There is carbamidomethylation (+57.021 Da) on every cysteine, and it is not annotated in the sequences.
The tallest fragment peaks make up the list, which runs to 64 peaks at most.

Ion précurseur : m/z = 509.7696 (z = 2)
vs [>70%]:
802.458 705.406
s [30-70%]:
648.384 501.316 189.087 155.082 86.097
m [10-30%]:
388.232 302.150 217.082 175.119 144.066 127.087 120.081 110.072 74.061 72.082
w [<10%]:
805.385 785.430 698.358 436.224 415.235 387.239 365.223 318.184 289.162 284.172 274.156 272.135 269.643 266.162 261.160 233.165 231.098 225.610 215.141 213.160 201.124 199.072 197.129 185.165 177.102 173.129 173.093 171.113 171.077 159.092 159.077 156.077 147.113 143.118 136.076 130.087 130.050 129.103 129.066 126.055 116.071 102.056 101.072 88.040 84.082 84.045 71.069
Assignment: DTPGFIVNR
Certainty: near certain
Modified residues: none | Chemical formula: C45H71N13O14 | Calculated monoisotopic mass: 1017.5243 Da | Mass error: +0.3 ppm | Share of listed intensity explained: 78% | Bond coverage: 7 of 8 | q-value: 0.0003 | Taxon: Mus musculus
Fragment assignments: 72.08 [immonium V] | 74.06 [immonium T] | 86.10 [immonium L/I] | 88.04 [a1] | 120.08 [immonium F] | 127.09 [int(PG-CO)] | 155.08 [int(PG)] | 175.12 [y1] | 185.17 [int(IV-CO)] | 189.09 [a2] | 199.07 [b2-H2O] | 213.16 [int(IV)] | 217.08 [b2] | 233.17 [int(FI-CO)] | 261.16 [int(FI)] | 272.14 [y2-NH3] | 289.16 [y2] | 302.15 [int(PGF)] | 318.18 [int(GFI)] | 388.23 [y3] | 415.24 [int(PGFI)] | 501.32 [y4] | 648.38 [y5] | 705.41 [y6] | 785.43 [y7-NH3] | 802.46 [y7]

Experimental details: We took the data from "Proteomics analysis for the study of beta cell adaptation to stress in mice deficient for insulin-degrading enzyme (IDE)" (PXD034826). The sample is from Mus musculus. Recorded for this sample: strain: NOD; material: pancreatic islets. enzyme=trypsin. The experiment used timsTOF as its mass spectrometer. Fragment peaks have been charge-reduced to 1+ wherever their charge could be determined.